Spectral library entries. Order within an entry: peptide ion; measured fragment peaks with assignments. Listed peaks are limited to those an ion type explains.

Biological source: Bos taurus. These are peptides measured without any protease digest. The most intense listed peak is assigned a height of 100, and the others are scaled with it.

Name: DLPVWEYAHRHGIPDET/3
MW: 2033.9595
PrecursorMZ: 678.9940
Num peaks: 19
120.07 2 y1
169.13 3 PV-28 internal
197.13 2 PV internal
201.12 14 a2
229.12 2 b2
231.10 1 y2-18
342.13 1 PDE internal
461.19 6 y4
712.83 1 y12(2+)
746.34 1 PVWEYA internal
1061.52 1 y9
1295.61 1 y11
1574.77 2 b13
1592.72 3 y13-18
1610.73 26 y13
1709.80 10 y14
1788.83 10 y15-18
1806.85 100 y15
1915.91 4 b16
Estimated confidence: 99%

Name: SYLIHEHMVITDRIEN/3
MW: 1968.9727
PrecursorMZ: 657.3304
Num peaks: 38
104.05 2 immonium M
133.06 1 y1
136.08 1 immonium Y
223.11 20 a2
251.10 11 b2
267.11 2 HE internal
364.19 6 b3
531.29 2 y4
646.32 4 y5
730.34 2 y6-17
743.37 2 b6
843.42 4 y7-17
852.43 7 a7
860.44 2 y7
880.43 24 b7
942.48 3 y8-17
959.51 15 y8
983.47 4 a8
1011.47 23 b8
1082.54 7 a9
1090.55 6 y9
1110.54 20 b9
1195.63 1 a10
1223.63 4 b10
1227.61 8 y10
1338.65 1 y11-18
1356.65 7 y11
1476.69 3 y12-17
1493.71 59 y12
1589.78 4 y13-17
1595.80 1 b13
1606.80 32 y13
1702.86 8 y14-17
1708.88 1 b14
1719.88 100 y14
1837.92 10 b15
1882.94 4 y15
1969.98 55 parent
Estimated confidence: 99%